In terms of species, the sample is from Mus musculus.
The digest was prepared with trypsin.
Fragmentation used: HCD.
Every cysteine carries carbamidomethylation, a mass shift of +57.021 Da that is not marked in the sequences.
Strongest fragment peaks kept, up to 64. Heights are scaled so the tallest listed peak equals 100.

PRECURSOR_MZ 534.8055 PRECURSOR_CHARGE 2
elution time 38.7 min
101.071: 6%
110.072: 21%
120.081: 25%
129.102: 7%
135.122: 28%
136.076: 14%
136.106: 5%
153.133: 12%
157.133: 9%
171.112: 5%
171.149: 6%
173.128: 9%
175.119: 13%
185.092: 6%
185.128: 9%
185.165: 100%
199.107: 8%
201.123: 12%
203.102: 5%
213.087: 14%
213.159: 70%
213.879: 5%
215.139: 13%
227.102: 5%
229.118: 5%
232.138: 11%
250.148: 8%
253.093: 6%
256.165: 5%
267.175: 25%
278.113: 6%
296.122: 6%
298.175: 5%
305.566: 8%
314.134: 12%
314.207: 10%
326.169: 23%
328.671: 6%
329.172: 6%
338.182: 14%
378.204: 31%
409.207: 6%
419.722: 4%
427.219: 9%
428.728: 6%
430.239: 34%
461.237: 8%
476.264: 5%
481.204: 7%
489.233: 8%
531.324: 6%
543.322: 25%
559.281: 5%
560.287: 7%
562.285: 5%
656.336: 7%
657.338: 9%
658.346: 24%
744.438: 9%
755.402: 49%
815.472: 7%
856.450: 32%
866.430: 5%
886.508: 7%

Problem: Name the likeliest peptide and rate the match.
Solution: VLTPDLYNK(+6) - confident

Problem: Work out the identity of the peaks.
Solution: 135.122 y1-H2O, 136.076 Y immonium, 136.106 y1-NH3, 153.133 y1, 171.112 int TP-CO, 185.092 int PD-CO, 185.165 a2, 199.107 int TP, 201.123 int DL-CO, 213.087 int PD, 213.159 b2, 215.139 int LT, 229.118 int DL, 250.148 y2-NH3, 267.175 y2, 278.113 int YN, 296.122 int TPD-H2O, 314.134 int TPD, 314.207 b3, 326.169 int PDL, 378.204 y6(2+), 419.722 y7-H2O(2+), 427.219 int LTPD, 428.728 y7(2+), 430.239 y3, 476.264 y8-H2O(2+), 489.233 int PDLY, 543.322 y4, 658.346 y5, 755.402 y6, 856.450 y7